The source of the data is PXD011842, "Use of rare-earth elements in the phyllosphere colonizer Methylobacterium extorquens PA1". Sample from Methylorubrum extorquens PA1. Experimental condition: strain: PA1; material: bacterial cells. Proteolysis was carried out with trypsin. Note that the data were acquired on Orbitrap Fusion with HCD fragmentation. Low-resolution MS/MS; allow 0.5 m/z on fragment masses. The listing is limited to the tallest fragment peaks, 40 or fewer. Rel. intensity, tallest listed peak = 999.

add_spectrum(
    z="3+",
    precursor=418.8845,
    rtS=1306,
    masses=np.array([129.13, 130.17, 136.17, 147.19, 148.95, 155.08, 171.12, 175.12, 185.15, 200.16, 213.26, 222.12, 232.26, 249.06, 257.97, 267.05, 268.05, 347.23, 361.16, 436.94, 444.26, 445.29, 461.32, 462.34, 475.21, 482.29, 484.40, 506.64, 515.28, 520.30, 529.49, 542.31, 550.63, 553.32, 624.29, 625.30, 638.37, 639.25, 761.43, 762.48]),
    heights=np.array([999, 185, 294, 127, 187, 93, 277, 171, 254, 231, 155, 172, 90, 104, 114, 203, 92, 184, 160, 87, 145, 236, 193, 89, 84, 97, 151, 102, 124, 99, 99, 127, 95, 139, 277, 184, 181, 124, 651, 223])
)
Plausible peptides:
- MYAKPDSTTLK | 99%
Share of listed intensity explained: 37% | Organism: Methylorubrum extorquens | Order taken from the database: M1-K4, P5-T8, T9-L10
Fragment ions: y1-H2O (129.13); imm. Y (136.17); y1 (147.19); y3 (361.16); y4-H2O (444.26); y8^2 or y4-NH3 (445.29); y7 (761.43); y7 iso1 (762.48)